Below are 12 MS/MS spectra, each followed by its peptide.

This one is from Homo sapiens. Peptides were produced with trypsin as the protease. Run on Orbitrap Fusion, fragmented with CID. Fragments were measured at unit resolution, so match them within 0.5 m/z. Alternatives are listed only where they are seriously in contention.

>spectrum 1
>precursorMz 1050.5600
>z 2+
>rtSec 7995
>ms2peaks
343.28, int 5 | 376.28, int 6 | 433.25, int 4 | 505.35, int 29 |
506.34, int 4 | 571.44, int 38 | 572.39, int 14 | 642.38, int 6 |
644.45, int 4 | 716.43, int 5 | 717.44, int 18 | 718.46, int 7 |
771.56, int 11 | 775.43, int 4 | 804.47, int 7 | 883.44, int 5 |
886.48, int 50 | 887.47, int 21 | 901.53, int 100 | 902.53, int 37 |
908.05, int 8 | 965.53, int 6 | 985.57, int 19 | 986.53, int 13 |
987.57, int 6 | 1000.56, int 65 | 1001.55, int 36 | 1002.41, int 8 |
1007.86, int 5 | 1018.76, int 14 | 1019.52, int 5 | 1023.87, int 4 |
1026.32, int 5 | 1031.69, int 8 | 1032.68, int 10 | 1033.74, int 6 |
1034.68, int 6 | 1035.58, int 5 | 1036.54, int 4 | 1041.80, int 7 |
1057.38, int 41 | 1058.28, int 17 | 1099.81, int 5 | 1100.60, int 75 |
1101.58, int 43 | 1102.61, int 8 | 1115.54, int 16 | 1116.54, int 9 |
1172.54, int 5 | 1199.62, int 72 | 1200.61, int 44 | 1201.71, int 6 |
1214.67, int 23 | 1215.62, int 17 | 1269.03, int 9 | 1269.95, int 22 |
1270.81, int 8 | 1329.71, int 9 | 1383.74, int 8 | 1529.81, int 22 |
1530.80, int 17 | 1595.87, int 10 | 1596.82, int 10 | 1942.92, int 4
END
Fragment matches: y1 at 376.28 | y2 at 505.35 | y4 at 717.44 | y5 at 804.47 | y6 at 901.53 | y7 at 1000.56 | y8 at 1115.54 | y9 at 1214.67 | y10 at 1329.71 | y12 at 1529.81 | b1 at 343.28 | b3 at 571.44 | b4 at 642.38 | b5 at 771.56 | b6 at 886.48 | b7 at 985.57 | b8 at 1100.60 | b9 at 1199.62 | b11 at 1383.74 | b13 at 1595.87 | y6-H2O at 883.44 | precursor-H2O++ at 1041.80 | y2 isotope at 506.34 | b3 isotope at 572.39 | y4 isotope at 718.46 | b6 isotope at 887.47 | y6 isotope at 902.53 | b7 isotope at 986.53 | y7 isotope at 1001.55 | b8 isotope at 1101.58 | y8 isotope at 1116.54 | b9 isotope at 1200.61 | y9 isotope at 1215.62 | y12 isotope at 1530.80 | b13 isotope at 1596.82
Possible peptides:
#1 [TMT6plex]-LLDAEDVDVPSPDEK[TMT6plex] - very strong

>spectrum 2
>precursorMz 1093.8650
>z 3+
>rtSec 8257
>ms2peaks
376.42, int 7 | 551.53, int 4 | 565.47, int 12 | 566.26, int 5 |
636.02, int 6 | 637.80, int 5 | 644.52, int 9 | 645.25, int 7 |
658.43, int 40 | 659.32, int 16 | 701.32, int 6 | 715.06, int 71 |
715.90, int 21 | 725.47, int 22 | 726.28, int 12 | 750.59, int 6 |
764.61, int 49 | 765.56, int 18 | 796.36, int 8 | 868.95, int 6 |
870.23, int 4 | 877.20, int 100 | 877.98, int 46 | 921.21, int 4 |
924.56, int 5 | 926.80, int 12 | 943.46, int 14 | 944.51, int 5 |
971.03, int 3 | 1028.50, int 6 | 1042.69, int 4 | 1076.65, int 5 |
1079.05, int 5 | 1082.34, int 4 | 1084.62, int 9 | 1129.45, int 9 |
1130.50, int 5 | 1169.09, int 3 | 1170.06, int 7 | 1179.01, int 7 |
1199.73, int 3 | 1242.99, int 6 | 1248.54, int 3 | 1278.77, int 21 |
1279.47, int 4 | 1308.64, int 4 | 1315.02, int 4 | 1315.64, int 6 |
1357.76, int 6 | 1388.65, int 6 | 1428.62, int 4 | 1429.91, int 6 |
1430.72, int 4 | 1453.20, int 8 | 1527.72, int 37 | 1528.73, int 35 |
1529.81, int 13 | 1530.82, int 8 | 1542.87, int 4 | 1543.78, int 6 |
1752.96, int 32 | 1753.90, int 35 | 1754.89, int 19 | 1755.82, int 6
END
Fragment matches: y1 at 376.42 | y4 at 725.47 | y5 at 796.36 | y6 at 924.56 | y7 at 1084.62 | y9 at 1357.76 | y11 at 1542.87 | y13 at 1752.96 | y13++ at 877.20 | y14++ at 926.80 | y18++ at 1169.09 | b6 at 943.46 | b8 at 1129.45 | b8++ at 565.47 | b9 at 1315.64 | b10 at 1428.62 | b10++ at 715.06 | b11 at 1527.72 | b11++ at 764.61 | b3 or b9++ at 658.43 | y4 isotope at 726.28 | b6 isotope at 944.51 | b8 isotope at 1130.50 | b11 isotope at 1528.73 | y13 isotope at 1753.90
Possible peptides:
#1 [TMT6plex]-MHC[Carbamidomethyl]AVDGEWLVPIGQC[Carbamidomethyl]LC[Carbamidomethyl]QAGYEK[TMT6plex] - very strong

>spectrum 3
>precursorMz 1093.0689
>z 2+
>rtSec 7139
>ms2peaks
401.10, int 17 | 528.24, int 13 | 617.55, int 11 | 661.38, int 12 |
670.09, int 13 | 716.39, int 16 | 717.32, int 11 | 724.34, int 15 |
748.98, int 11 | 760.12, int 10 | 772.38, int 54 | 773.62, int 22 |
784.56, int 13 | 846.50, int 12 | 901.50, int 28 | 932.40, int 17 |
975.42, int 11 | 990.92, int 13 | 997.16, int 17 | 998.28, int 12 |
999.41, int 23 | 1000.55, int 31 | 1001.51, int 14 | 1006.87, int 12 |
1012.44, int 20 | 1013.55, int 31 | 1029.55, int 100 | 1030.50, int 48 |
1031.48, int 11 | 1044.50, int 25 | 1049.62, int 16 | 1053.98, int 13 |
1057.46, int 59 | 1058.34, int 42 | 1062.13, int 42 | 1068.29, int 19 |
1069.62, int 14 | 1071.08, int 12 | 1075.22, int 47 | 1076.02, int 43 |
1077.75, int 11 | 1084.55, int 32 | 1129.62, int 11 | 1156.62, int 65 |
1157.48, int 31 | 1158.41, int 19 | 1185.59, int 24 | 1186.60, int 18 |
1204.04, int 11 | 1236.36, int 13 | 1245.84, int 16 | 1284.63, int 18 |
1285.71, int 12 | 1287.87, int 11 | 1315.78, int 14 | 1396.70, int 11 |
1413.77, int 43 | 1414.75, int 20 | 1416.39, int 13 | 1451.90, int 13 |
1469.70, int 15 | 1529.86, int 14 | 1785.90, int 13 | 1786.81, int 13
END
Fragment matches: y9 at 932.40 | y10 at 1029.55 | y12 at 1185.59 | y13 at 1284.63 | y14 at 1413.77 | y17 at 1785.90 | b3 at 528.24 | b5 at 772.38 | b6 at 901.50 | b7 at 1000.55 | b8 at 1057.46 | b9 at 1156.62 | y14-NH3 at 1396.70 | precursor-H2O++ at 1084.55 | b7 isotope at 1001.51 | y10 isotope at 1030.50 | b8 isotope at 1058.34 | b9 isotope at 1157.48 | y12 isotope at 1186.60 | y13 isotope at 1285.71 | y14 isotope at 1414.75 | y17 isotope at 1786.81
Possible peptides:
#1 [TMT6plex]-AVQEDEVGVPGSNSADLLR - very strong

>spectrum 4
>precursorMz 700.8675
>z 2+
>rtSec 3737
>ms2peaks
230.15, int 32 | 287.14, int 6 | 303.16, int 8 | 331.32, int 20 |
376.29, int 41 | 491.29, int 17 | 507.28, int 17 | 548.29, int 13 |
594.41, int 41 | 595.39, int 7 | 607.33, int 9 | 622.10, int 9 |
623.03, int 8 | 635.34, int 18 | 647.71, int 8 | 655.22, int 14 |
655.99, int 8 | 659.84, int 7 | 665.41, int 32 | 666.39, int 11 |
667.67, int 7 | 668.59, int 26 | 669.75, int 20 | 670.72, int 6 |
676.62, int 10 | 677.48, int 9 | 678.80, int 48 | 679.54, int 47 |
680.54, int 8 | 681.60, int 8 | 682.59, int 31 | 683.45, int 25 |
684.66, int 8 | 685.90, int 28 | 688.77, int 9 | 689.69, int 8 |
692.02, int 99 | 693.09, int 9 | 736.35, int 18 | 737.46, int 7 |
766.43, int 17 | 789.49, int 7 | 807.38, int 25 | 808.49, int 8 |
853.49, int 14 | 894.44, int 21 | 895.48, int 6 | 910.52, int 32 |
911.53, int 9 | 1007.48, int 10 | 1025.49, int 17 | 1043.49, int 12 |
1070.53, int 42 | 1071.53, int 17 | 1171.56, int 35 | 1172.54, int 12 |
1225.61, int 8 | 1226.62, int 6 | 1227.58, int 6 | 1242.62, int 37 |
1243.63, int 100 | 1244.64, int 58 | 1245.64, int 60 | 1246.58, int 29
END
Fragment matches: y1 at 376.29 | y2 at 507.28 | y3 at 594.41 | y4 at 665.41 | y5 at 766.43 | y6 at 853.49 | y7 at 910.52 | y8 at 1070.53 | b1 at 331.32 | b2 at 491.29 | b3 at 548.29 | b4 at 635.34 | b5 at 736.35 | b6 at 807.38 | b7 at 894.44 | b8 at 1025.49 | b6-H2O at 789.49 | b8-H2O at 1007.48 | a1 at 303.16 | a4 at 607.33 | precursor-H2O++ at 692.02 | y3 isotope at 595.39 | y4 isotope at 666.39 | b5 isotope at 737.46 | b6 isotope at 808.49 | b7 isotope at 895.48 | y7 isotope at 911.53 | y8 isotope at 1071.53
Possible peptides:
#1 [TMT6plex]-TC[Carbamidomethyl]GSTASMK[TMT6plex] - very strong

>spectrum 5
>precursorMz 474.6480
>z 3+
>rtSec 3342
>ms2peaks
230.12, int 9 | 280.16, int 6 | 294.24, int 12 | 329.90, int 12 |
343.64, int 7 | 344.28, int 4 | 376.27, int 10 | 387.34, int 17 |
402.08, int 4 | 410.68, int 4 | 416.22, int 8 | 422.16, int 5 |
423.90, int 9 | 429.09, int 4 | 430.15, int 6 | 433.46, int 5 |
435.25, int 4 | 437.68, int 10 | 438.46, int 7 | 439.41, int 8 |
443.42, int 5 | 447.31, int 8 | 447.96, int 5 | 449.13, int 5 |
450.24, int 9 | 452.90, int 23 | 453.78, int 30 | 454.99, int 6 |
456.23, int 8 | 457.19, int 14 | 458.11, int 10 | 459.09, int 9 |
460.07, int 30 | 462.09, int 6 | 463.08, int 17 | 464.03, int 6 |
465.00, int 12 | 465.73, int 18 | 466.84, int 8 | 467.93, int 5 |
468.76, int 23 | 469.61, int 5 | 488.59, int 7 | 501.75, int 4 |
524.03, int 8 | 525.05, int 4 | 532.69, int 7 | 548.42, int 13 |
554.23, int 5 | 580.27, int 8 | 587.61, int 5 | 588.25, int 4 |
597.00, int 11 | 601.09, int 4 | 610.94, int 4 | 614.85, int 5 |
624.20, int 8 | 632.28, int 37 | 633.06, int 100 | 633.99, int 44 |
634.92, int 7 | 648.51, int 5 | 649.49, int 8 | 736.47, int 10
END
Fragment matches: y1 at 376.27 | y2 at 447.31 | y3 at 548.42 | y4 at 649.49 | y5 at 736.47 | b1++ at 294.24 | b3++ at 387.34 | b4++ at 437.68 | precursor-H2O+++ at 468.76
Possible peptides:
#1 [TMT6plex]-K[TMT6plex]VSTTAK[TMT6plex] - very strong

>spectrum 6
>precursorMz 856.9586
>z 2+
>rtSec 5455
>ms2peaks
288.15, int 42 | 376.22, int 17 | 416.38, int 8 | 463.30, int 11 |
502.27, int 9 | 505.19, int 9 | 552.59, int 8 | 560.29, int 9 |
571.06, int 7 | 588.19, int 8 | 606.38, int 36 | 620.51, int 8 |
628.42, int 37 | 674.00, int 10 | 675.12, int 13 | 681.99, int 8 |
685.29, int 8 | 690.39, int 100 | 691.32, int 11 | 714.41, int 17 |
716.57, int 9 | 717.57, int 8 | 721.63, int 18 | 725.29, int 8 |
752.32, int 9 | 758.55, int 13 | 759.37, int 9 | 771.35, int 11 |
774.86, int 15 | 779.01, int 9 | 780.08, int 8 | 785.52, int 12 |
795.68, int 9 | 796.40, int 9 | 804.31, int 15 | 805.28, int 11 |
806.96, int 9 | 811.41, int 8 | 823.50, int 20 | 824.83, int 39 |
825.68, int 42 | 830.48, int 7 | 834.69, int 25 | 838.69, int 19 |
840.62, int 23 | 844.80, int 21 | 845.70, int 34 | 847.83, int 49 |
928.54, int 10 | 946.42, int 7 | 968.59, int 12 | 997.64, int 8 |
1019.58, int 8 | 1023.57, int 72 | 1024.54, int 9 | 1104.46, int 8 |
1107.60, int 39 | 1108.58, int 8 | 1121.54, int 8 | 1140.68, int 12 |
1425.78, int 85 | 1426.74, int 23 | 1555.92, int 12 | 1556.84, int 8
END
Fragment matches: y1 at 376.22 | y2 at 505.19 | y3 at 606.38 | y4 at 721.63 | y5 at 834.69 | y6 at 997.64 | b4 at 588.19 | b5 at 716.57 | b8 at 1107.60 | a4 at 560.29 | precursor-H2O++ at 847.83
Possible peptides:
#1 [TMT6plex]-AASEQYIDTEK[TMT6plex] - strong

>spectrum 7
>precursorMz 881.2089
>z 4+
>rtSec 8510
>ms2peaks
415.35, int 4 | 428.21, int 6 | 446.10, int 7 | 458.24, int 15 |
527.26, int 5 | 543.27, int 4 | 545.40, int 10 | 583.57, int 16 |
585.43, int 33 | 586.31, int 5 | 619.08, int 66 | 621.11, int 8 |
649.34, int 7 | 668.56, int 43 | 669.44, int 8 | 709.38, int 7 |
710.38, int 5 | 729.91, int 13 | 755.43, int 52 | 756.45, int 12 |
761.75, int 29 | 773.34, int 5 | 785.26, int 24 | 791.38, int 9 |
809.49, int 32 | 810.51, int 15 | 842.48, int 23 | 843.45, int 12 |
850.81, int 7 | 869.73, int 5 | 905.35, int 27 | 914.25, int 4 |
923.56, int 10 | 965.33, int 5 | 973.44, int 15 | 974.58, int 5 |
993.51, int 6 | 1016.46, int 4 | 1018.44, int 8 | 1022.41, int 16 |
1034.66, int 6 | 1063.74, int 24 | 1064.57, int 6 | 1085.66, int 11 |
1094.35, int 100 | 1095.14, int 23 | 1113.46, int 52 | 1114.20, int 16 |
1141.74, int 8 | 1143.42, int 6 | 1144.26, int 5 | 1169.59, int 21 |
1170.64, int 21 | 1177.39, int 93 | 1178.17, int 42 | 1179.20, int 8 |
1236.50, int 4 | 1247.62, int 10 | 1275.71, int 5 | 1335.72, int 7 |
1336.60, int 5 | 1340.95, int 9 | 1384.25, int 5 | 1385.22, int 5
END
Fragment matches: y4 at 458.24 | y5 at 545.40 | y7 at 755.43 | y8 at 842.48 | y9 at 973.44 | y11 at 1169.59 | y11++ at 585.43 | y13++ at 649.34 | y22++ at 1094.35 | y22+++ at 729.91 | y27+++ at 905.35 | b5 at 809.49 | b7 at 1034.66 | b8++ at 583.57 | b9++ at 619.08 | b10 at 1335.72 | b10++ at 668.56 | b18++ at 1063.74 | b19++ at 1113.46 | b20++ at 1141.74 | b21++ at 1177.39 | b24++ at 1340.95 | b25++ at 1384.25 | y5-H2O at 527.26 | b5-H2O at 791.38 | y7 isotope at 756.45 | b5 isotope at 810.51 | y8 isotope at 843.45 | y9 isotope at 974.58 | b10 isotope at 1336.60
Possible peptides:
#1 [TMT6plex]-FVFSVPQMAVPEGDLHAAVGAPVMSPLSPGER - very strong

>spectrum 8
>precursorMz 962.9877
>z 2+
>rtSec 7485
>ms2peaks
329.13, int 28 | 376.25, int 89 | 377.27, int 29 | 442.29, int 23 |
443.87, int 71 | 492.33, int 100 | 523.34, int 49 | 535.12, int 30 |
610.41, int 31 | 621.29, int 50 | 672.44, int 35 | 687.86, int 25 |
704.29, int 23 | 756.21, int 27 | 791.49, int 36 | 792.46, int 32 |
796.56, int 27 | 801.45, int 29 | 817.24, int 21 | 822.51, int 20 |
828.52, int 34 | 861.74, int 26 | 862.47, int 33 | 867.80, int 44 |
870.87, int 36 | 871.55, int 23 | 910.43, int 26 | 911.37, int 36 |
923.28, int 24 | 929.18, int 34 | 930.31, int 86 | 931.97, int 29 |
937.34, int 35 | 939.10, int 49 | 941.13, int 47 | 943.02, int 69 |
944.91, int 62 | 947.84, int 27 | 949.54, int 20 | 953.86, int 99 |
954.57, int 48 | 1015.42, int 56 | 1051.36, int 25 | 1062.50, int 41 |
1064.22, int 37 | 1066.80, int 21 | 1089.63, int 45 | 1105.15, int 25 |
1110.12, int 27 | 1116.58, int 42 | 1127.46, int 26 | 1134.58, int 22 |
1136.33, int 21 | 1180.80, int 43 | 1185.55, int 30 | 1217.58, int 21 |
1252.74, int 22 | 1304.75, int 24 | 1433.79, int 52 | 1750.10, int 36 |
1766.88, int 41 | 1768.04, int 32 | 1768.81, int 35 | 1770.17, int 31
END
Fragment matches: y1 at 376.25 | y2 at 523.34 | y3 at 610.41 | y5 at 871.55 | y7 at 1015.42 | y8 at 1116.58 | y9 at 1217.58 | y10 at 1304.75 | y11 at 1433.79 | b1 at 377.27 | b2 at 492.33 | b3 at 621.29 | b6 at 910.43 | b7-H2O at 949.54 | precursor-H2O++ at 953.86
Possible peptides:
#1 [TMT6plex]-FDESTTGSNFSFK[TMT6plex] - very strong

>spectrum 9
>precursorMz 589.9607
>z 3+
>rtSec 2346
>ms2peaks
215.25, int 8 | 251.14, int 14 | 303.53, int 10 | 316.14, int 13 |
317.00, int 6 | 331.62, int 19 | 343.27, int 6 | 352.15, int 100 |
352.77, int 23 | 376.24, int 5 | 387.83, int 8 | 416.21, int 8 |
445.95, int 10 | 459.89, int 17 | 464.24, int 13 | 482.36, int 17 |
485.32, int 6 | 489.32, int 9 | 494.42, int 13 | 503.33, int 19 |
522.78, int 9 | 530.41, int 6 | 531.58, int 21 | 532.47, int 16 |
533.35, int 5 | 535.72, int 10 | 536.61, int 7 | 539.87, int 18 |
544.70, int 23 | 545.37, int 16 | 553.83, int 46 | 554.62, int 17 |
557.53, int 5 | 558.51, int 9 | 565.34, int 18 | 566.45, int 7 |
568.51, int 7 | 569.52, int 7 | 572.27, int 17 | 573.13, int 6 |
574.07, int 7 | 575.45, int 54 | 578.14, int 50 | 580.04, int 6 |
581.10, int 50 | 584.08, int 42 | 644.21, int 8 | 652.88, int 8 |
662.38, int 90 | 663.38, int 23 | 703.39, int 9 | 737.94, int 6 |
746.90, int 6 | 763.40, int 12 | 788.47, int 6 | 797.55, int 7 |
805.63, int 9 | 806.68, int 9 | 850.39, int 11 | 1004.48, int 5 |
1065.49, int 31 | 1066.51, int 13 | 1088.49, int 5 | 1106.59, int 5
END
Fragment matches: y4 at 464.24 | y5 at 565.34 | y6 at 662.38 | y6++ at 331.62 | y7 at 763.40 | y8 at 850.39 | y11 at 1065.49 | b2++ at 251.14 | b4++ at 352.15 | b5++ at 387.83 | b6++ at 416.21 | b7++ at 459.89 | b8++ at 503.33 | b9 at 1106.59 | b9++ at 553.83 | b11++ at 652.88 | b13++ at 746.90 | b14++ at 797.55 | b8-H2O++ at 494.42 | b9-H2O at 1088.49 | b13-H2O++ at 737.94 | b14-H2O++ at 788.47 | b4 or b12++ at 703.39 | precursor-H2O+++ at 584.08 | y5 isotope at 566.45 | y6 isotope at 663.38 | y11 isotope at 1066.51
Possible peptides:
#1 [TMT6plex]-RDSDAGSSTPTTSTR - very strong

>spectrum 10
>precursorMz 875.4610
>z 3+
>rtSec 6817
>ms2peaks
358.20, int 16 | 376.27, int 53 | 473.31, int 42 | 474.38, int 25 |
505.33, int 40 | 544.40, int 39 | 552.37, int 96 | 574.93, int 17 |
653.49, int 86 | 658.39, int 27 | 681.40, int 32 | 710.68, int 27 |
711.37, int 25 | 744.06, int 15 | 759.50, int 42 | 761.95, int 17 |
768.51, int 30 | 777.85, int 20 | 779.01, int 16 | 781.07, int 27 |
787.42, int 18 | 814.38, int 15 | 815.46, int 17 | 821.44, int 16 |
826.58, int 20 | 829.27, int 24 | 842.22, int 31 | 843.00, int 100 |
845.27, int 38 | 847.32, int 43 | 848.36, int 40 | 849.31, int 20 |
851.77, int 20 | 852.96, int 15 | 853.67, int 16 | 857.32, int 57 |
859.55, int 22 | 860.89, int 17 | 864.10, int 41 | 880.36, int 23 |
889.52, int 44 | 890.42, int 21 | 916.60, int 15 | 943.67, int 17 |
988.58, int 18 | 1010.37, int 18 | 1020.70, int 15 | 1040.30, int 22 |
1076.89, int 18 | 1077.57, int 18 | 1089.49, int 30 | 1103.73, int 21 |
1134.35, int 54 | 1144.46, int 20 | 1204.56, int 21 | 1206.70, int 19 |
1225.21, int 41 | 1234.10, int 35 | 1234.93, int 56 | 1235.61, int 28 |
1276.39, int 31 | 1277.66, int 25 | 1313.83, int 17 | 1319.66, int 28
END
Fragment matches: y1 at 376.27 | y2 at 505.33 | y5 at 1103.73 | y5++ at 552.37 | y7++ at 653.49 | y8++ at 711.37 | y9++ at 768.51 | y11++ at 889.52 | y14++ at 1077.57 | y15++ at 1134.35 | b1 at 358.20 | b5 at 847.32 | b7 at 1089.49 | b8 at 1204.56 | b9 at 1319.66 | a3 at 544.40
Possible peptides:
#1 [TMT6plex]-QLTC[Carbamidomethyl]DLEDDSDK[TMT6plex]LQEK[TMT6plex] - very strong

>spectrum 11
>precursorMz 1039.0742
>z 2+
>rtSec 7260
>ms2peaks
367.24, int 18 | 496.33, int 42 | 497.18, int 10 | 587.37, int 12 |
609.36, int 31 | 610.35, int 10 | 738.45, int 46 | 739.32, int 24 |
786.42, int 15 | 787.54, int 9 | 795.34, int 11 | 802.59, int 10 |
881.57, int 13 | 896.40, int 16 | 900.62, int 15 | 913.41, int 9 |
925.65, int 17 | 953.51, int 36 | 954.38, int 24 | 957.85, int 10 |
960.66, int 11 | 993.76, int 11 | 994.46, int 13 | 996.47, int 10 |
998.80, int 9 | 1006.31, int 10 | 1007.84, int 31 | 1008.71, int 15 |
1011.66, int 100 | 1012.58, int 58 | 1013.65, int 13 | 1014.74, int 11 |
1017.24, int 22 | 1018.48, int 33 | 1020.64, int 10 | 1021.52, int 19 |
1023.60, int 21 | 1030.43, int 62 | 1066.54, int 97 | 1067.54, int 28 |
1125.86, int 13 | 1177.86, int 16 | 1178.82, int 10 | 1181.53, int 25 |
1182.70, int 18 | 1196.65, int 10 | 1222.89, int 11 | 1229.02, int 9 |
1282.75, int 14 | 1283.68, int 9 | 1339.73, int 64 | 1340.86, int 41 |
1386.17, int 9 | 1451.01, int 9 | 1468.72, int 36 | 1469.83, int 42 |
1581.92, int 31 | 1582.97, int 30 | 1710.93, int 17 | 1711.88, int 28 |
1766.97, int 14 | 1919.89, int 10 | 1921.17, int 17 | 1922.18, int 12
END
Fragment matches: y4 at 587.37 | y6 at 786.42 | y8 at 1011.66 | y11 at 1282.75 | y12 at 1339.73 | y13 at 1468.72 | y14 at 1581.92 | y15 at 1710.93 | b1 at 367.24 | b2 at 496.33 | b3 at 609.36 | b4 at 738.45 | b5 at 795.34 | b6 at 896.40 | b7 at 953.51 | b8 at 1066.54 | b13++ at 802.59 | y8-NH3 at 994.46 | precursor-H2O++ at 1030.43 | b2 isotope at 497.18 | b3 isotope at 610.35 | b4 isotope at 739.32 | y6 isotope at 787.54 | b7 isotope at 954.38 | y8 isotope at 1012.58 | b8 isotope at 1067.54 | y11 isotope at 1283.68 | y12 isotope at 1340.86 | y14 isotope at 1582.97
Possible peptides:
#1 [TMT6plex]-HEIEGTGLPQAQLLWR - very strong

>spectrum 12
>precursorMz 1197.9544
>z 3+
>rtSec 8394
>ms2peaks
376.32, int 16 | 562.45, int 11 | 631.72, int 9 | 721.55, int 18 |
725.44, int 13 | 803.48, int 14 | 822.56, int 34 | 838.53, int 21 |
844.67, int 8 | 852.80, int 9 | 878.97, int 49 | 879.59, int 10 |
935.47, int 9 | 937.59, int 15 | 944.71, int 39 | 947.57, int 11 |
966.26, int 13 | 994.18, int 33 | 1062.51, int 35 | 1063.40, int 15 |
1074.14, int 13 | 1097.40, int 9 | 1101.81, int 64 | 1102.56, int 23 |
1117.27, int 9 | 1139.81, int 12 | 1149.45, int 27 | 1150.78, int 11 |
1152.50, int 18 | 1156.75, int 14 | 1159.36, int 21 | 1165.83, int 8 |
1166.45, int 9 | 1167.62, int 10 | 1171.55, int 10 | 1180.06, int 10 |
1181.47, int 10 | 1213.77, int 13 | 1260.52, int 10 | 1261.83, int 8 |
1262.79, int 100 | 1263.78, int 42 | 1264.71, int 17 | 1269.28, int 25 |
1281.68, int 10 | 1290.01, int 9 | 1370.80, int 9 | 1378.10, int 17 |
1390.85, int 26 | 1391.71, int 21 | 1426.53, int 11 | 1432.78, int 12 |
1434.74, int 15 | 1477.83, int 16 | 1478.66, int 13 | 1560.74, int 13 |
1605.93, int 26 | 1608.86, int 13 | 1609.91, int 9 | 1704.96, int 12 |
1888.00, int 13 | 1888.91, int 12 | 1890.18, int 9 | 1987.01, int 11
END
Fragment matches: y1 at 376.32 | y3 at 562.45 | y4 at 725.44 | y5 at 838.53 | y6 at 937.59 | y9 at 1262.79 | y10 at 1390.85 | y11 at 1477.83 | y12 at 1605.93 | y12++ at 803.48 | y13 at 1704.96 | y15++ at 966.26 | b4 at 721.55 | b6 at 947.57 | b7 at 1062.51 | b8 at 1149.45 | b11 at 1432.78 | b12 at 1560.74 | b15 at 1888.00 | b15++ at 944.71 | b16 at 1987.01 | b16++ at 994.18 | b18++ at 1101.81 | b14-H2O++ at 878.97 | b15-H2O++ at 935.47 | b19-H2O++ at 1156.75 | b19++ or y8 at 1165.83 | b7 isotope at 1063.40 | y10 isotope at 1391.71 | y11 isotope at 1478.66 | b15 isotope at 1888.91
Possible peptides:
#1 [TMT6plex]-FETNPEDSPADQTLIVQSQPVEVIYDAK[TMT6plex] - very strong